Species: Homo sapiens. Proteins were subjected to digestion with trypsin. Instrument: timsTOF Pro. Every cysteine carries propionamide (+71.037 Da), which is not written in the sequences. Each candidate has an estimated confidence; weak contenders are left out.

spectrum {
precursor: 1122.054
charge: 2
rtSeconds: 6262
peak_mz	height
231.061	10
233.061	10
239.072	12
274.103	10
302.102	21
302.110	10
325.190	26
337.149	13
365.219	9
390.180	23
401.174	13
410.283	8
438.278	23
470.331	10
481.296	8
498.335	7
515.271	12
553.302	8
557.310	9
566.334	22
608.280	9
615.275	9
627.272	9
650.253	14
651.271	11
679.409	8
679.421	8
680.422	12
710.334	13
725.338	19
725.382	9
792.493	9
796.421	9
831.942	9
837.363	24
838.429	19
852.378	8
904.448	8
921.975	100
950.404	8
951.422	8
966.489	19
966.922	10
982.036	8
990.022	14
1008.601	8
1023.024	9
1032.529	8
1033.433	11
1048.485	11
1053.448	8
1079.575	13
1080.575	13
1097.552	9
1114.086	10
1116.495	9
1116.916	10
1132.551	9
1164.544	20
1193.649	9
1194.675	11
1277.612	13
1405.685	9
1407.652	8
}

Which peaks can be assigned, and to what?
390.180 y3 +HAY | 650.253 y5 +EM | 950.404 y8 +NSV | 1164.544 y10 +IT | 1277.612 y11 +L | 1405.685 y12 +Q | 921.975 y16²⁺ | 231.061 b2 +DD | 302.102 b3 +A | 401.174 b4 +V | 725.338 b7 +PNL | 838.429 b8 +I | 966.489 b9 +Q | 1079.575 b10 +L | 1033.433 y9-H2O | 1023.024 b19-NH3²⁺ | 274.103 a3 | 325.190 PNL internal | 566.334 PNLIQ internal | 1080.575 b10+i

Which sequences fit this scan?
DDAVPNLIQLITNSVEMHAY, probability 0.99

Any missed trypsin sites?
No site was missed.

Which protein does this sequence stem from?
AP-1 complex subunit gamma-1 (AP1G1, O43747), residues 435 to 454.